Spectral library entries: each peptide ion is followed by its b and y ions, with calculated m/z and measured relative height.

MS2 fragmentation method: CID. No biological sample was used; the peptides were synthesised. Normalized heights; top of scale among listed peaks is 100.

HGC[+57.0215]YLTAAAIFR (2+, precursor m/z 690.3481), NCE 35
- 195.088 [4%] (b2)
- 322.187 [7%] (y2)
- 355.118 [11%] (b3)
- 431.761 [2%] (y8++)
- 435.271 [9%] (y3)
- 437.697 [5%] (b8++)
- 473.216 [2%] (b9++)
- 506.309 [16%] (y4)
- 518.182 [16%] (b4)
- 529.758 [2%] (b10++)
- 577.346 [22%] (y5)
- 603.292 [11%] (b11++)
- 621.819 [1%] (y11++)
- 631.266 [38%] (b5)
- 648.383 [33%] (y6)
- 732.313 [12%] (b6)
- 749.430 [75%] (y7)
- 803.350 [10%] (b7)
- 862.515 [51%] (y8)
- 874.388 [10%] (b8)
- 945.425 [10%] (b9)
- 1025.578 [74%] (y9)
- 1058.509 [11%] (b10)
- 1185.609 [100%] (y10)
- 1205.577 [8%] (b11)
- 1242.630 [75%] (y11)

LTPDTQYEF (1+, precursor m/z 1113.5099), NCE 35
- 458.192 [2%] (y3)
- 528.266 [1%] (b5)
- 586.251 [4%] (y4)
- 656.325 [13%] (b6)
- 687.298 [3%] (y5)
- 802.325 [63%] (y6)
- 819.388 [15%] (b7)
- 899.378 [100%] (y7)
- 948.431 [17%] (b8)
- 1000.426 [1%] (y8)

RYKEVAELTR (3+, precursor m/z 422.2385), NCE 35
- 138.587 [2%] (y2++)
- 175.119 [7%] (y1)
- 195.129 [2%] (y3++)
- 224.637 [1%] (b3++)
- 259.650 [2%] (y4++)
- 276.167 [20%] (y2)
- 289.158 [21%] (b4++)
- 295.169 [4%] (y5++)
- 320.172 [12%] (b2)
- 338.692 [63%] (b5++)
- 344.703 [5%] (y6++)
- 374.211 [20%] (b6++)
- 389.251 [70%] (y3)
- 438.732 [7%] (b7++)
- 448.267 [32%] (b3)
- 473.272 [1%] (y8++)
- 495.274 [5%] (b8++)
- 518.293 [96%] (y4)
- 545.798 [2%] (b9++)
- 554.803 [4%] (y9++)
- 577.309 [24%] (b4)
- 589.330 [100%] (y5)
- 676.378 [7%] (b5)
- 688.399 [19%] (y6)
- 747.415 [3%] (b6)
- 817.441 [2%] (y7)

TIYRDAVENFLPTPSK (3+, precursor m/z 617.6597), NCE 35
- 215.139 [2%] (b2)
- 234.145 [1%] (y2)
- 265.153 [3%] (y5++)
- 321.695 [1%] (y6++)
- 331.198 [10%] (y3)
- 360.687 [1%] (b6++)
- 410.222 [2%] (b7++)
- 432.245 [2%] (y4)
- 452.250 [6%] (y8++)
- 474.743 [6%] (b8++)
- 516.772 [4%] (y9++)
- 529.298 [89%] (y5)
- 531.764 [12%] (b9++)
- 566.306 [3%] (y10++)
- 601.824 [4%] (y11++)
- 605.299 [41%] (b10++)
- 642.382 [30%] (y6)
- 649.330 [2%] (b5)
- 661.841 [42%] (b11++)
- 710.367 [3%] (b12++)
- 720.367 [3%] (b6)
- 737.388 [2%] (y13++)
- 760.891 [9%] (b13++)
- 789.451 [8%] (y7)
- 809.417 [4%] (b14++)
- 819.436 [100%] (b7)
- 852.933 [5%] (b15++)
- 875.462 [1%] (y15++)
- 903.493 [5%] (y8)
- 948.479 [5%] (b8)
- 1032.536 [3%] (y9)
- 1062.521 [3%] (b9)
- 1209.590 [4%] (b10)
- 1322.674 [3%] (b11)

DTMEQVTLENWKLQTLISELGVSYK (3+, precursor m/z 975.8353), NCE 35
- 310.176 [6%] (y2)
- 348.122 [1%] (b3)
- 397.208 [33%] (y3)
- 398.216 [10%] (y7++)
- 441.732 [2%] (y8++)
- 477.165 [4%] (b4)
- 496.277 [14%] (y4)
- 498.274 [3%] (y9++)
- 553.298 [32%] (y5)
- 554.816 [16%] (y10++)
- 605.224 [6%] (b5)
- 666.382 [17%] (y6)
- 669.369 [6%] (y12++)
- 704.292 [16%] (b6)
- 725.911 [3%] (y13++)
- 738.345 [4%] (b12++)
- 789.959 [6%] (y14++)
- 794.887 [7%] (b13++)
- 795.425 [38%] (y7)
- 805.340 [12%] (b7)
- 858.917 [9%] (b14++)
- 882.457 [100%] (y8)
- 882.998 [71%] (y15++)
- 909.441 [33%] (b15++)
- 918.424 [12%] (b8)
- 940.020 [15%] (y16++)
- 965.983 [9%] (b16++)
- 995.541 [60%] (y9)
- 1004.541 [26%] (y17++)
- 1022.525 [35%] (b17++)
- 1047.466 [9%] (b9)
- 1061.083 [17%] (y18++)
- 1066.041 [22%] (b18++)
- 1108.625 [22%] (y10)
- 1111.607 [55%] (y19++)
- 1130.562 [8%] (b19++)
- 1161.141 [13%] (y20++)
- 1161.509 [20%] (b10)
- 1187.104 [13%] (b20++)
- 1209.672 [25%] (y11)
- 1215.615 [31%] (b21++)
- 1225.171 [4%] (y21++)
- 1265.149 [89%] (b22++)
- 1289.692 [5%] (y22++)
- 1308.665 [19%] (b23++)
- 1337.731 [6%] (y12)
- 1347.589 [6%] (b11)
- 1355.212 [3%] (y23++)
- 1390.197 [6%] (b24++)
- 1405.736 [2%] (y24++)
- 1450.815 [4%] (y13)
- 1475.683 [1%] (b12)
- 1578.910 [1%] (y14)
- 1588.768 [3%] (b13)
- 1716.826 [2%] (b14)

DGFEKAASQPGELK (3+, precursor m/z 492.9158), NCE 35
- 147.113 [1%] (y1)
- 173.056 [2%] (b2)
- 260.197 [7%] (y2)
- 272.160 [27%] (y5++)
- 320.124 [8%] (b3)
- 336.190 [2%] (y6++)
- 360.172 [4%] (b7++)
- 379.706 [8%] (y7++)
- 389.239 [2%] (y3)
- 403.688 [6%] (b8++)
- 415.224 [6%] (y8++)
- 446.261 [5%] (y4)
- 449.167 [12%] (b4)
- 450.743 [4%] (y9++)
- 467.717 [47%] (b9++)
- 514.790 [9%] (y10++)
- 516.243 [3%] (b10++)
- 543.314 [100%] (y5)
- 544.754 [31%] (b11++)
- 577.262 [3%] (b5)
- 579.312 [50%] (y11++)
- 609.275 [6%] (b12++)
- 648.299 [3%] (b6)
- 652.846 [22%] (y12++)
- 665.817 [4%] (b13++)
- 671.372 [5%] (y6)
- 681.357 [2%] (y13++)
- 719.336 [8%] (b7)
- 758.404 [4%] (y7)
- 806.368 [5%] (b8)
- 934.427 [8%] (b9)

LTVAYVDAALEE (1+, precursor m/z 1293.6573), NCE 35
- 548.308 [3%] (b5)
- 647.288 [10%] (y6)
- 746.357 [7%] (y7)
- 762.403 [15%] (b7)
- 833.440 [25%] (b8)
- 904.477 [54%] (b9)
- 909.420 [9%] (y8)
- 980.457 [6%] (y9)
- 1017.562 [68%] (b10)
- 1079.526 [4%] (y10)
- 1146.604 [100%] (b11)

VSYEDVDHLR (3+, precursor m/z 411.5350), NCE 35
- 187.108 [9%] (b2)
- 320.182 [4%] (y5++)
- 377.696 [2%] (y6++)
- 442.217 [5%] (y7++)
- 523.749 [100%] (y8++)
- 567.265 [79%] (y9++)

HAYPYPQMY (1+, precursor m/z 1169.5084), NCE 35
- 372.167 [5%] (b3)
- 441.180 [2%] (y3)
- 469.219 [2%] (b4)
- 538.233 [79%] (y4)
- 632.283 [28%] (b5)
- 701.296 [12%] (y5)
- 729.336 [2%] (b6)
- 798.349 [93%] (y6)
- 857.394 [11%] (b7)
- 961.412 [100%] (y7)
- 988.435 [33%] (b8)
- 1032.450 [3%] (y8)

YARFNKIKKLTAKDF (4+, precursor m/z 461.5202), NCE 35
- 166.086 [6%] (y1)
- 235.108 [4%] (b2)
- 281.113 [4%] (y2)
- 291.150 [4%] (y5++)
- 347.692 [4%] (y6++)
- 355.222 [6%] (y9+++)
- 383.901 [30%] (b9+++)
- 391.209 [11%] (b3)
- 397.920 [8%] (y10+++)
- 409.208 [6%] (y3)
- 411.740 [11%] (y7++)
- 421.596 [26%] (b10+++)
- 435.934 [2%] (y11+++)
- 447.253 [15%] (b7++)
- 455.278 [9%] (b11+++)
- 475.787 [9%] (y8++)
- 480.245 [11%] (y4)
- 511.301 [9%] (b8++)
- 521.656 [49%] (b13+++)
- 532.329 [15%] (y9++)
- 536.991 [17%] (y13+++)
- 538.277 [6%] (b4)
- 559.998 [100%] (b14+++)
- 560.670 [62%] (y14+++)
- 575.348 [13%] (b9++)
- 581.293 [13%] (y5)
- 596.377 [4%] (y10++)
- 631.890 [4%] (b10++)
- 652.320 [8%] (b5)
- 653.398 [6%] (y11++)
- 694.377 [8%] (y6)
- 717.933 [8%] (b12++)
- 780.415 [6%] (b6)
- 822.472 [2%] (y7)
- 893.499 [2%] (b7)

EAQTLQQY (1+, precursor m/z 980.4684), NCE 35
- 310.140 [5%] (y2)
- 329.146 [5%] (b3)
- 430.193 [2%] (b4)
- 438.198 [46%] (y3)
- 543.277 [45%] (b5)
- 551.282 [15%] (y4)
- 652.330 [23%] (y5)
- 671.336 [67%] (b6)
- 780.389 [22%] (y6)
- 799.394 [100%] (b7)
- 851.426 [2%] (y7)

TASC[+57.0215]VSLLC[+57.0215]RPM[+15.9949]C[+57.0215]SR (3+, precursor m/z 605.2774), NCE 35
- 260.124 [1%] (b3)
- 411.689 [3%] (y6++)
- 420.155 [1%] (b4)
- 491.704 [10%] (y7++)
- 519.223 [5%] (b5)
- 548.246 [48%] (y8++)
- 569.217 [4%] (y4)
- 574.781 [2%] (b10++)
- 648.305 [53%] (y10++)
- 666.270 [2%] (y5)
- 697.839 [27%] (y11++)
- 719.339 [1%] (b7)
- 777.854 [23%] (y12++)
- 821.370 [100%] (y13++)
- 822.371 [6%] (y6)
- 856.889 [1%] (y14++)
- 982.402 [1%] (y7)
- 1095.486 [1%] (y8)